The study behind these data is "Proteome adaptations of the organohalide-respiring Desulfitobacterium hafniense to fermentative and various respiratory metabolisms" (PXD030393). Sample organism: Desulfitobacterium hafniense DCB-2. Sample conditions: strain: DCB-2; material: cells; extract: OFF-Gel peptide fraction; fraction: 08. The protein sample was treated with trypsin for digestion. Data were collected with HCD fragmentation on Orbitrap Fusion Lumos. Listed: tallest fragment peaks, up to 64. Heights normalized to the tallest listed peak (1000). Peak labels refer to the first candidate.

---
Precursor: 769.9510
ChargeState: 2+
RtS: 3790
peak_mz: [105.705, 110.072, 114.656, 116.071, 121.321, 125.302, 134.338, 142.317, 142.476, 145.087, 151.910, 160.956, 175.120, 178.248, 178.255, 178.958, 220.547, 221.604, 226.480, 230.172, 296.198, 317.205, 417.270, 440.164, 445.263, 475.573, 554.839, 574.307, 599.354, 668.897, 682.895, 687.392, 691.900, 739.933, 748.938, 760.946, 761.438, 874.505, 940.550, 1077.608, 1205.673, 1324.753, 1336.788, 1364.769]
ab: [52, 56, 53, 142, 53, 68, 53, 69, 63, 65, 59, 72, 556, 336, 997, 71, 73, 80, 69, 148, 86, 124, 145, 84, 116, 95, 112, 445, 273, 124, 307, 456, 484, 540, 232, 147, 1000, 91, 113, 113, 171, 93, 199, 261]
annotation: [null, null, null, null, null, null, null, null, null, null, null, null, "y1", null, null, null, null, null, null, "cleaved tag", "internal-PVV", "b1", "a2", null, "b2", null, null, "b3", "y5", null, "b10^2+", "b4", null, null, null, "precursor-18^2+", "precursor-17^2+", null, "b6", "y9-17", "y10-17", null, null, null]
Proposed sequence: [TMT6plex]-SQEIPRPVVER - 0.99
Chemical formula: C64[13C]4H116N19[15N]O20
Error: +6.2 ppm
Bond coverage: 6 of 10
From protein: Flagellar protein FlaG protein (Dhaf_4161, B8FTS7)
Species: Desulfitobacterium hafniense
Observed mass: 1537.887 Da